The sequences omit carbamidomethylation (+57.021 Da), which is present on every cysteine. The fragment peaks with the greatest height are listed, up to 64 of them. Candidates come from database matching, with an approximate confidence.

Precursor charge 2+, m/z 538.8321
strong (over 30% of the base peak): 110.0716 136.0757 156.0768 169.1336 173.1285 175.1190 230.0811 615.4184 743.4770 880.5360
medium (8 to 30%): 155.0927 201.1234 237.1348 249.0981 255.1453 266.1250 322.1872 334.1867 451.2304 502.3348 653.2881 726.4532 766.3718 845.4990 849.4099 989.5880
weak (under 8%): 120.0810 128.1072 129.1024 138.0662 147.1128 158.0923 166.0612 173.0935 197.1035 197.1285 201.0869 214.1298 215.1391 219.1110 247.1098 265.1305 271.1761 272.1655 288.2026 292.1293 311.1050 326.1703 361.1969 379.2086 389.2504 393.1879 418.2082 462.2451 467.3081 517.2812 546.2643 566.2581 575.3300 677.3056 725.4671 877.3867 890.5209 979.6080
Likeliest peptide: PVHQILTLR
Est. probability: 99%
Modifications: none; Chemical formula: C49H85N15O12; Mass error: -0.5 ppm; Backbone bonds with an ion: 8 of 8; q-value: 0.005; Neutral mass: 1075.650 Da; Order not fixed by the main ion series: none
Matched peaks:
  110.0716 imm. H
  158.0923 y1-17
  169.1336 a2
  175.1190 y1
  197.1285 b2
  215.1391 internal LT
  237.1348 internal VH
  266.1250 internal HQ
  271.1761 y2-17
  288.2026 y2
  334.1867 b3
  379.2086 internal HQI
  389.2504 y3
  462.2451 b4
  502.3348 y4
  575.3300 b5
  615.4184 y5
  725.4671 y6-18
  726.4532 y6-17
  743.4770 y6
  880.5360 y7
  979.6080 y8

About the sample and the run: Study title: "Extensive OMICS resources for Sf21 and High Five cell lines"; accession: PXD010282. The study's record names Spodoptera frugiperda and Trichoplusia ni. Sample conditions: strain: Sf21; material: cells; extract: tryptic peptides, high pH reversed-phase prefractionated; method: MaxQuant Andromeda peak list, HCD FTMS. Proteins were proteolysed with trypsin. Fragment m/z values are singly charged equivalents where a charge could be assigned, and as recorded otherwise.